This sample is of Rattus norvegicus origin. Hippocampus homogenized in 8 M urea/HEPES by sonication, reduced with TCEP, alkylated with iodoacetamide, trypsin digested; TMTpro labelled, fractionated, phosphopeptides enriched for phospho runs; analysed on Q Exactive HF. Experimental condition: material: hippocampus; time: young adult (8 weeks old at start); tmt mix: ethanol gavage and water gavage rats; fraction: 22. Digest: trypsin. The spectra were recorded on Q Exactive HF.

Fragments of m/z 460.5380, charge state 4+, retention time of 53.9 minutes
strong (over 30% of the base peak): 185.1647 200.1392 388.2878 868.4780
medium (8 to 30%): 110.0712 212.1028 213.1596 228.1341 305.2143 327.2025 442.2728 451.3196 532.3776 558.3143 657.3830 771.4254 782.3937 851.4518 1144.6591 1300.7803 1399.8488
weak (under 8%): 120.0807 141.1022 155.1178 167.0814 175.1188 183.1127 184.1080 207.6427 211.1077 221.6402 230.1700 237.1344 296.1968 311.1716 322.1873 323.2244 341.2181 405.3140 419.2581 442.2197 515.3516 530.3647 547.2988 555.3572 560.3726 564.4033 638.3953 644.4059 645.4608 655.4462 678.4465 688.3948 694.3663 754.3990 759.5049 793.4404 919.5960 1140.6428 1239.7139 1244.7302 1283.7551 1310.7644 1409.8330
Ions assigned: y7 (868.4780) | internal LN-CO (200.1392) | a2 (185.1647) | internal LN (228.1341) | cleaved tag (305.2143) | y6 (771.4254) | y8 (1300.7803) | y4 (558.3143) | internal VK[TMTpro] (532.3776) | y5 (657.3830) | b2 (213.1596) | internal PN (212.1028) | y9 (1399.8488) | b3 (327.2025) | H immonium (110.0712) | y7-NH3 (851.4518) | internal PNV (311.1716) | y1 (175.1188) | F immonium (120.0807) | y2 (322.1873) | y3-NH3 (442.2197) | internal NIVK[TMTpro] (759.5049) | internal IVK[TMTpro] (645.4608) | y6-NH3 (754.3990) | internal K[TMTpro]P (530.3647) | y8-NH3 (1283.7551) | internal K[TMTpro]PN (644.4059) | internal PNVVH (547.2988) | internal LNI (341.2181) | internal PNVVHF (694.3663) | internal PN-CO (184.1080) | internal VH (237.1344)
Putative peptide: VLNIVK[TMTpro]PNVVHFR (secure)
Calculated monoisotopic mass: 1838.1215 Da
Backbone bonds with an ion: 10 of 12
Precursor neutral mass: 1838.123 Da